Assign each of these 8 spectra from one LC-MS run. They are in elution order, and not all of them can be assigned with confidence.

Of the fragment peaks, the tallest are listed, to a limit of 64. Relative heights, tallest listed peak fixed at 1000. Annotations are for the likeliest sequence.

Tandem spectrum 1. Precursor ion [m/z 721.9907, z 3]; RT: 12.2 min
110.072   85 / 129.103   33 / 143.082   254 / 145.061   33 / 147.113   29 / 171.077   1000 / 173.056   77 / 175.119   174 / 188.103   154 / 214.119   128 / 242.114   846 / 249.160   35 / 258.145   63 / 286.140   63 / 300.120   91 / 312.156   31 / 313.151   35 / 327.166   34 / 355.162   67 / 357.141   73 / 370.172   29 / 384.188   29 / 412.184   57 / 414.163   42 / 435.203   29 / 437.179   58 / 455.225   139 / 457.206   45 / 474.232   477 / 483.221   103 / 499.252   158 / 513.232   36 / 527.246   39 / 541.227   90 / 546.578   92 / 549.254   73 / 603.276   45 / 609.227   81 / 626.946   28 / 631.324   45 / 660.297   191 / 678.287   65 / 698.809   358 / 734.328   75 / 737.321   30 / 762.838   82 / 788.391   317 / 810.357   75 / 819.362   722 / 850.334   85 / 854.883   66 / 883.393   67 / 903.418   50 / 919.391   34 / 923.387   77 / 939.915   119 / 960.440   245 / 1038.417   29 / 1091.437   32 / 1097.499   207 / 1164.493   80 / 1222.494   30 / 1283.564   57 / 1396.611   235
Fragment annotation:
* 175.119 = y1
* 474.232 = y4
* 603.276 = y5
* 660.297 = y6
* 788.391 = y7
* 903.418 = y8
* 960.440 = y9
* 1097.499 = y10
* 549.254 = y10++
* 1283.564 = y12
* 1396.611 = y13
* 698.809 = y13++
* 734.328 = y14++
* 762.838 = y15++
* 819.362 = y16++
* 854.883 = y17++
* 883.393 = y18++
* 939.915 = y19++
* 626.946 = y19+++
* 173.056 = b2
* 286.140 = b3
* 527.246 = b6
* 457.206 = y4-NH3
* 810.357 = y16-H2O++
* 145.061 = a2
* 258.145 = a3
* 499.252 = a6
* 143.082 = internal-P(ox)G-CO
* 171.077 = internal-P(ox)G
* 242.114 = internal-P(ox)GA
* 300.120 = internal-P(ox)GE
* 313.151 = internal-AP(ox)GA
* 355.162 = internal-P(ox)GAP(ox)
* 357.141 = internal-GEP(ox)G
* 412.184 = internal-P(ox)GAP(ox)G
* 437.179 = internal-P(ox)GEH
* 483.221 = internal-P(ox)GAP(ox)GA
* 541.227 = internal-P(ox)GAP(ox)GE
* 609.227 = internal-P(ox)GEHGD
* 110.072 = immonium H
Proposed sequence: DGLP(ox)GAP(ox)GAP(ox)GEHGDKGEP(ox)GER, moderate, 75%

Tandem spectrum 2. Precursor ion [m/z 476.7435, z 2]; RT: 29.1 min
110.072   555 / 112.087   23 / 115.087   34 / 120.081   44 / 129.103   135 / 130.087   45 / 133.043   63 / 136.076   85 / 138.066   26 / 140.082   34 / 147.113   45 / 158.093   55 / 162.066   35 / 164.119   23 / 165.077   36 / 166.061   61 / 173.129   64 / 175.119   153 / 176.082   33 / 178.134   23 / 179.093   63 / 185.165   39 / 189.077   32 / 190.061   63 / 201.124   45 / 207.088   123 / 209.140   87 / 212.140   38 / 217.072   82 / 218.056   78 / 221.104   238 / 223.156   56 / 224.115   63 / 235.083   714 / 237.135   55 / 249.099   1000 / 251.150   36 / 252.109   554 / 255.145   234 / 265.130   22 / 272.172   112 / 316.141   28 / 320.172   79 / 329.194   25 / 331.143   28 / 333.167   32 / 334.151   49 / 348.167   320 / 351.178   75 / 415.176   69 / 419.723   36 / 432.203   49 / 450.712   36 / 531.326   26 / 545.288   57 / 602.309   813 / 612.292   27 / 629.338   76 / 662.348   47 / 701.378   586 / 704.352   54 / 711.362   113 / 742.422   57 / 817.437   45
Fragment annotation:
* 175.119 = y1
* 272.172 = y2
* 432.203 = y3
* 545.288 = y4
* 602.309 = y5
* 701.378 = y6
* 419.723 = y7++
* 252.109 = b2
* 351.178 = b3
* 158.093 = y1-NH3
* 255.145 = y2-NH3
* 415.176 = y3-NH3
* 235.083 = b2-NH3
* 333.167 = b3-H2O
* 334.151 = b3-NH3
* 224.115 = a2
* 209.140 = internal-HV-CO
* 237.135 = internal-HV
* 331.143 = internal-GLC(cam)
* 110.072 = immonium H
* 112.087 = immonium R-NH3
* 133.043 = immonium C(cam)
Proposed sequence: NHVGLC(cam)PR, very strong, 99%
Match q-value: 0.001
Taxon: Mus musculus

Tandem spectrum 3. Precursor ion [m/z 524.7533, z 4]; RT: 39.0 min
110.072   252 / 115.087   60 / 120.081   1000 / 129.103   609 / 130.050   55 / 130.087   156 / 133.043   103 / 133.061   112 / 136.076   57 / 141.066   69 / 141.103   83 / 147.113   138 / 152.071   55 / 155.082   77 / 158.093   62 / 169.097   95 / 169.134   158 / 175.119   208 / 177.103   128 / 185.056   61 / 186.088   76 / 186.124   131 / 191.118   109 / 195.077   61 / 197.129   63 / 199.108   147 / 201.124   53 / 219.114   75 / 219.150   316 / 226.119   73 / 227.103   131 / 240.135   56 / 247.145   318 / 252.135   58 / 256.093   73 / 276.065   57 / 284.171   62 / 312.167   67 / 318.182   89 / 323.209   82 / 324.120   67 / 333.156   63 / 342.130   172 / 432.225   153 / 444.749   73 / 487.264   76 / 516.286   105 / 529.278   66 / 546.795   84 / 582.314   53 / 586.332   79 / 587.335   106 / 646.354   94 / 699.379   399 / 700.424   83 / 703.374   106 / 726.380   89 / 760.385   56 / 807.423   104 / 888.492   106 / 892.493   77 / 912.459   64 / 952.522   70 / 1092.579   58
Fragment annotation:
* 147.113 = y1
* 646.354 = y5
* 703.374 = y6
* 888.492 = y8
* 444.749 = y8++
* 1092.579 = y10
* 546.795 = y10++
* 582.314 = y11++
* 247.145 = b2
* 318.182 = b3
* 432.225 = b4
* 529.278 = b5
* 129.103 = y1-H2O
* 130.087 = y1-NH3
* 219.150 = a2
* 324.120 = internal-PED-H2O
* 333.156 = internal-FAN
* 342.130 = internal-PED
* 120.081 = immonium F
* 133.043 = immonium C(cam)
Proposed sequence: VFANPEDC(cam)AGFGKGENAK(cam)K, weak, 55%; alternatively VFANPEDC(cam)AGFGKGE(cam)NAKK, very weak, 10%; alternatively VFANPEDC(cam)AGFGK(cam)GENAKK, very weak, 5%
Localization is not certain.

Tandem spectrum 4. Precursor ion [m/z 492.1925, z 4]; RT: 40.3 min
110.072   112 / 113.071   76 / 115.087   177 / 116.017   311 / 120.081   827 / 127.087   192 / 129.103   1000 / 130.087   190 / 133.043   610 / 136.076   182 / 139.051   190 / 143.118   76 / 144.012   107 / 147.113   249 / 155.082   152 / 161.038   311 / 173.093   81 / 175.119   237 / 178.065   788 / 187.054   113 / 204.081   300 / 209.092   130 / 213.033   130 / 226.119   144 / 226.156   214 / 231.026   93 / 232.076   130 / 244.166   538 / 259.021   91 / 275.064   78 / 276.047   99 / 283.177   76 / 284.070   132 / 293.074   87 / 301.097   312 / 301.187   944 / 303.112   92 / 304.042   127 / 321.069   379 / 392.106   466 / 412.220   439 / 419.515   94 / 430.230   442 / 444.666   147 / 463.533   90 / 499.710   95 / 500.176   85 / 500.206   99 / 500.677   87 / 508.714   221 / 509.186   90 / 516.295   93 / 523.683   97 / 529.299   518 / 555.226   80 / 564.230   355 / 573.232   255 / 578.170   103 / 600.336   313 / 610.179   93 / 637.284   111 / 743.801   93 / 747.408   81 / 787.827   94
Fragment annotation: no ion series assigned
Proposed sequence: unknown

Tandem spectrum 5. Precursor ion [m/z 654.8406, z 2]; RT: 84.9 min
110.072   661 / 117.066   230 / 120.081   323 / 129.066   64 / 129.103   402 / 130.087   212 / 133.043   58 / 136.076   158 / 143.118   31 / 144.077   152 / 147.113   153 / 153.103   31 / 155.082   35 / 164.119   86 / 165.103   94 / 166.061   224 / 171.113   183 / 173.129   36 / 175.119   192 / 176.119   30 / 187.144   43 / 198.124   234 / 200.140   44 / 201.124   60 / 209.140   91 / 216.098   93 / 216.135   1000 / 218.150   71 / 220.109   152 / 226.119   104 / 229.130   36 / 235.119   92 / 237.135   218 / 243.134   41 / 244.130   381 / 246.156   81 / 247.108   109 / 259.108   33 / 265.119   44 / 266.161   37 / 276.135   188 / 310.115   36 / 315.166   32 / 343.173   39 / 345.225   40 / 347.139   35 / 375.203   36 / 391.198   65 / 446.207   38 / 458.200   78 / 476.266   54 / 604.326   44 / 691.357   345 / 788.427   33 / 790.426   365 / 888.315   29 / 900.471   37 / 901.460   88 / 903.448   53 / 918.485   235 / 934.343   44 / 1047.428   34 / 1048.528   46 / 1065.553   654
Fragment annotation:
* 175.119 = y1
* 246.156 = y2
* 345.225 = y3
* 476.266 = y4
* 604.326 = y5
* 691.357 = y6
* 790.426 = y7
* 918.485 = y8
* 1065.553 = y9
* 244.130 = b2
* 391.198 = b3
* 229.130 = y2-NH3
* 900.471 = y8-H2O
* 901.460 = y8-NH3
* 1048.528 = y9-NH3
* 226.119 = b2-H2O
* 117.066 = a1
* 216.135 = a2
* 143.118 = internal-VA-CO
* 171.113 = internal-VA
* 216.098 = internal-SQ
* 276.135 = internal-FQ
* 315.166 = internal-QVS
* 347.139 = internal-SQM
* 375.203 = internal-VFQ
* 446.207 = internal-VSQM
* 120.081 = immonium F
Proposed sequence: (cam)-SVFQVSQMVAR, moderate, 65%

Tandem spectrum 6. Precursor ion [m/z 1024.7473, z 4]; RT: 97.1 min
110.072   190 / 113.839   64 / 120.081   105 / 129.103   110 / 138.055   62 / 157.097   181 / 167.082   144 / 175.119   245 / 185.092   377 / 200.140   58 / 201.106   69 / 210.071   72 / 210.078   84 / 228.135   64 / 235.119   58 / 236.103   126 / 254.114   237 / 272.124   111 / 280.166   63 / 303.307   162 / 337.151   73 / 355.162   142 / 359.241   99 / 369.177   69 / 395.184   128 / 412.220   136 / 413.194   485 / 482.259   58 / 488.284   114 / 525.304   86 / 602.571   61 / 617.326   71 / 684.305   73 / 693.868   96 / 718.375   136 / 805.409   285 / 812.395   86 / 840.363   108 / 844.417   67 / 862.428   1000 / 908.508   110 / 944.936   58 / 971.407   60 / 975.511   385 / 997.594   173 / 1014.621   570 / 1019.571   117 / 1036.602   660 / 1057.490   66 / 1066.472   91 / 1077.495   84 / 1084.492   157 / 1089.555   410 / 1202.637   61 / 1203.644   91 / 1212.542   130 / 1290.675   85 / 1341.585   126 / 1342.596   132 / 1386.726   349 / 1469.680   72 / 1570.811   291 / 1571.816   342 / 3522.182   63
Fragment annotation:
* 175.119 = y1
* 359.241 = y3
* 488.284 = y4
* 617.326 = y5
* 718.375 = y6
* 805.409 = y7
* 862.428 = y8
* 975.511 = y9
* 1089.555 = y10
* 1202.637 = y11
* 1386.726 = y13
* 693.868 = y13++
* 1570.811 = y15
* 413.194 = b3
* 840.363 = b7
* 971.407 = b8
* 1084.492 = b9
* 1212.542 = b10
* 1341.585 = b11
* 1469.680 = b12
* 844.417 = y8-H2O
* 395.184 = b3-H2O
* 1066.472 = b9-H2O
* 157.097 = internal-PS-CO
* 167.082 = internal-PS-H2O
* 185.092 = internal-PS
* 200.140 = internal-LN-CO
* 228.135 = internal-LN
* 235.119 = internal-HP
* 254.114 = internal-PSS-H2O
* 272.124 = internal-PSS
* 369.177 = internal-PSSP
* 412.220 = internal-PSLN
* 482.259 = internal-PSPSL
* 525.304 = internal-PSLNL
* 110.072 = immonium H
* 120.081 = immonium F
* 1203.644 = y11 isotope
* 1342.596 = b11 isotope
* 1571.816 = y15 isotope
Proposed sequence: FQHPNTDMLQEKPSSPSPMPSSTPSPSLNLGSTEEAIR at M+1, very strong, 99%
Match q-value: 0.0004
Taxon: Mus musculus

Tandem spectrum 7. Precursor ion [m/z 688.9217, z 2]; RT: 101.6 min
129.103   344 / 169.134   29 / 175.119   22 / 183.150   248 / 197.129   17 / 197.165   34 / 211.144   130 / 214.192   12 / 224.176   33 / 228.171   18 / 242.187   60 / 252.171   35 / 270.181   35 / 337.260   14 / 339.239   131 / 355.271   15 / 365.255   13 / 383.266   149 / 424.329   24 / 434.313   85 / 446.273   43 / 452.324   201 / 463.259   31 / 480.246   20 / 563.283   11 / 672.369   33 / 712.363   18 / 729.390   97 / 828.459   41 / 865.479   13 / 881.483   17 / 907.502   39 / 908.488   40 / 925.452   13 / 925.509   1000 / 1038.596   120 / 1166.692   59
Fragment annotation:
* 175.119 = y1
* 446.273 = y4
* 672.369 = y6
* 729.390 = y7
* 828.459 = y8
* 925.509 = y9
* 463.259 = y9++
* 1038.596 = y10
* 1166.692 = y11
* 211.144 = b2
* 339.239 = b3
* 452.324 = b4
* 712.363 = y7-NH3
* 907.502 = y9-H2O
* 908.488 = y9-NH3
* 434.313 = b4-H2O
* 183.150 = a2
* 424.329 = a4
* 169.134 = internal-PV-CO
* 197.129 = internal-PV
* 214.192 = internal-IK-CO
* 242.187 = internal-IK
* 355.271 = internal-IKI
* 480.246 = internal-PVGPE
Proposed sequence: PIKIPVGPETLGR, very strong, 99%
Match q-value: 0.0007
Taxon: Mus musculus

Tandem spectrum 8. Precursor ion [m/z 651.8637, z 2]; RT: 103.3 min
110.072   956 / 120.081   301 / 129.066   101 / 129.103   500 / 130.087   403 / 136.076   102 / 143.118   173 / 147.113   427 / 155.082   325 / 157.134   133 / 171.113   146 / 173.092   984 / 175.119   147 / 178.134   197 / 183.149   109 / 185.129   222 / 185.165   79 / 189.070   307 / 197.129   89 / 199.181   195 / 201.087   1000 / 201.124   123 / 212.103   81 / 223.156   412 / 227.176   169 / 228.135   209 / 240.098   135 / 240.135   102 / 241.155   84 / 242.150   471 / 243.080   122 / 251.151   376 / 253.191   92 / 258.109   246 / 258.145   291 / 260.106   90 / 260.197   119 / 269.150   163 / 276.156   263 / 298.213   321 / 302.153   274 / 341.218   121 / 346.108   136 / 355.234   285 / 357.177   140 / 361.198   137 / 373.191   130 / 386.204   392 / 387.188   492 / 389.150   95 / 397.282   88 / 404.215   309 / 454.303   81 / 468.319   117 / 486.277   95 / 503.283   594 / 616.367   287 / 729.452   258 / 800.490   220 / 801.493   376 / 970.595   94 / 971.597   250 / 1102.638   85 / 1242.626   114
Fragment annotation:
* 147.113 = y1
* 276.156 = y2
* 404.215 = y3
* 503.283 = y4
* 616.367 = y5
* 729.452 = y6
* 800.490 = y7
* 970.595 = y9
* 201.087 = b2
* 389.150 = b4
* 129.103 = y1-H2O
* 130.087 = y1-NH3
* 258.145 = y2-H2O
* 386.204 = y3-H2O
* 387.188 = y3-NH3
* 173.092 = a2
* 242.150 = internal-GLA
* 298.213 = internal-LAL
* 302.153 = internal-MGL
* 341.218 = internal-IVQ
* 355.234 = internal-GLAL
* 357.177 = internal-VQE
* 373.191 = internal-MGLA
* 397.282 = internal-ALIV
* 454.303 = internal-LIVQ
* 801.493 = y7 isotope
* 971.597 = y9 isotope
Proposed sequence: AEMGLALIVQEK at M+1, very strong, 99%
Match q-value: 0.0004
Taxon: Mus musculus

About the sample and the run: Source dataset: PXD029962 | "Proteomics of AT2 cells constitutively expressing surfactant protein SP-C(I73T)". Organism(s): Mus musculus. AT2 cells isolated, proteins extracted by MPLEx, reduced, alkylated, trypsin digested, C18 desalted; nanoLC (70 cm C18) on Q Exactive HF-X, data-dependent HCD, label-free. Experimental condition: strain: C57BL/6J; material: isolated lung alveolar type 2 cells; genotype: Sftpc I73T knock-in with Emc3 deletion in AT2 cells (I73T/CreERT;Emc3 flox/flox). Enzymatic digestion was performed using trypsin. Fragmentation mode: HCD.